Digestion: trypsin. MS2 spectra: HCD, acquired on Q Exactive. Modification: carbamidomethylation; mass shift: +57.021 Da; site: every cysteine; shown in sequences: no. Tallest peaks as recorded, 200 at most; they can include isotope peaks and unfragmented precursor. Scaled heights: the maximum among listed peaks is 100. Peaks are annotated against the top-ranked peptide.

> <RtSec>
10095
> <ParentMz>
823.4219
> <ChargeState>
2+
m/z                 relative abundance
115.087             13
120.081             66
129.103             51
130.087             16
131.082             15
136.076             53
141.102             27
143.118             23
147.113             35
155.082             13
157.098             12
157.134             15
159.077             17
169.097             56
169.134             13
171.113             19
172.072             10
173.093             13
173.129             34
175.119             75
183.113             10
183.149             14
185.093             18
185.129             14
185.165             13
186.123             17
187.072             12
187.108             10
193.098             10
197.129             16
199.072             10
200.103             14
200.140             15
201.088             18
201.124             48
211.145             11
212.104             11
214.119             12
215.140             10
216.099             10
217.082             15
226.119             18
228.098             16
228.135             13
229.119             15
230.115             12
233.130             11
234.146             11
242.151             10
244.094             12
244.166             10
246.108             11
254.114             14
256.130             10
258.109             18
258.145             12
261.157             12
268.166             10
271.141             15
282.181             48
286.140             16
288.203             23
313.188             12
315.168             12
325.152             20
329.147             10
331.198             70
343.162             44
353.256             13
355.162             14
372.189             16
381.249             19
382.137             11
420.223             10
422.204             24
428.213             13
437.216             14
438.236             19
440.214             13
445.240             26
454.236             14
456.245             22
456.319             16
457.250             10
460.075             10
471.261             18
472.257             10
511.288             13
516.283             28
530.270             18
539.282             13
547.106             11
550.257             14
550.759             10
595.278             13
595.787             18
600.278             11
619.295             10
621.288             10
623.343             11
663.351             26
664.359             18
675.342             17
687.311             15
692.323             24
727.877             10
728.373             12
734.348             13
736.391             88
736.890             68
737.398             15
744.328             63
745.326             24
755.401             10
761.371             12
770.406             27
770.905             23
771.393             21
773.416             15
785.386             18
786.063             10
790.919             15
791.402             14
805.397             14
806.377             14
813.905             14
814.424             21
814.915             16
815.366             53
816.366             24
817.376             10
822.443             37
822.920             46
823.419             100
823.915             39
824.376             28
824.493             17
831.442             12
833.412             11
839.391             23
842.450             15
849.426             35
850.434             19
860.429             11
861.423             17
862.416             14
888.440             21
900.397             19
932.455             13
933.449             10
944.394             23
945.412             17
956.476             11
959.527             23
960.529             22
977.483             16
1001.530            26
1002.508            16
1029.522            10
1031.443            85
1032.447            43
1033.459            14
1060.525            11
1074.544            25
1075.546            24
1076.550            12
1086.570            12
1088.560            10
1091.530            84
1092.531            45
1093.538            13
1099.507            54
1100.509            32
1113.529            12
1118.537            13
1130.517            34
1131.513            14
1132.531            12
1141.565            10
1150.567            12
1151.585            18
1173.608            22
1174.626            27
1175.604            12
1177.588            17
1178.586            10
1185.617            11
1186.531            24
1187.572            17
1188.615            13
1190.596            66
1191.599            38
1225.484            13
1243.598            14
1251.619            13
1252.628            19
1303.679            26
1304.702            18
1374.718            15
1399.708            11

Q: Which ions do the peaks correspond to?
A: 120.08 = imm. F; 129.10 = y1-H2O; 130.09 = y1-NH3; 147.11 = y1; 234.15 = y2; 254.11 = b3-H2O; 256.13 = internal SPA; 282.18 = internal PAL; 313.19 = y3-H2O; 315.17 = a4; 325.15 = b4-H2O; 331.20 = y3; 343.16 = b4; 381.25 = internal PALV; 428.21 = y4-NH3; 438.24 = b5-H2O; 445.24 = y4; 456.25 = b5; 457.25 = b5 iso1; 516.28 = y5; 663.35 = y6; 664.36 = y6 iso1; 727.88 = y13-NH3²⁺; 728.37 = y13-NH3²⁺ iso1; 736.39 = y13²⁺; 736.89 = y13²⁺ iso1; 737.40 = y13²⁺ iso2; 771.39 = y14-NH3²⁺; 814.42 = parent-H2O²⁺; 814.92 = parent-NH3²⁺; 823.42 = parent²⁺; 823.92 = parent²⁺ iso1; 849.43 = y7; 850.43 = y7 iso1; 977.48 = y8; 1091.53 = y9; 1092.53 = y9 iso1; 1093.54 = y9 iso2; 1113.53 = b10-NH3; 1190.60 = y10; 1191.60 = y10 iso1; 1303.68 = y11; 1374.72 = y12

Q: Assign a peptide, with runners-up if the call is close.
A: SSPALVNQWFANPSK
How sure: 99%